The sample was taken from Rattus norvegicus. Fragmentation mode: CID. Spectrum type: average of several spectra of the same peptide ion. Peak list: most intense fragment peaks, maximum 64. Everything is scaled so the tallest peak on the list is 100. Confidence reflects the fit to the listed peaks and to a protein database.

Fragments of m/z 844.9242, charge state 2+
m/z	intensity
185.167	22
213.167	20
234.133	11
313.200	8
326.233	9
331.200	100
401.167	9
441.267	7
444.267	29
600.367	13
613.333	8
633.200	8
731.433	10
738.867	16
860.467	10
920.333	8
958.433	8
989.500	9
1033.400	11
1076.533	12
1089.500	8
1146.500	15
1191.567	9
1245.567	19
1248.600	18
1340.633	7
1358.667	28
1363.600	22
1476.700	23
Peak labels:
| m/z | ion |
|---|---|
| 185.167 | a2 |
| 213.167 | b2 |
| 313.200 | y3-H2O |
| 326.233 | b3 |
| 331.200 | y3 |
| 401.167 | int. LDGD |
| 441.267 | b4 |
| 444.267 | y4 |
| 600.367 | y6 |
| 613.333 | b6 |
| 731.433 | y7 |
| 738.867 | y14++ |
| 860.467 | y8 |
| 958.433 | b9 |
| 989.500 | y9 |
| 1076.533 | y10 |
| 1089.500 | b10 |
| 1146.500 | b11 |
| 1191.567 | y11 |
| 1245.567 | b12 |
| 1248.600 | y12 |
| 1340.633 | b13-H2O |
| 1358.667 | b13 |
| 1363.600 | y13 |
| 1476.700 | y14 |
Best match: VILDGDSEEMGVIPSK
Match confidence: 99%
Also possible: none
Formula: C72H121N17O27S
Intensity explained: 92%
Backbone bonds with an ion: 12 of 15
Source protein: Disks large homolog 2 (Dlg2, Q63622)
Location: 584-599
Residues whose order the peaks leave open: V1-I2, P14-K16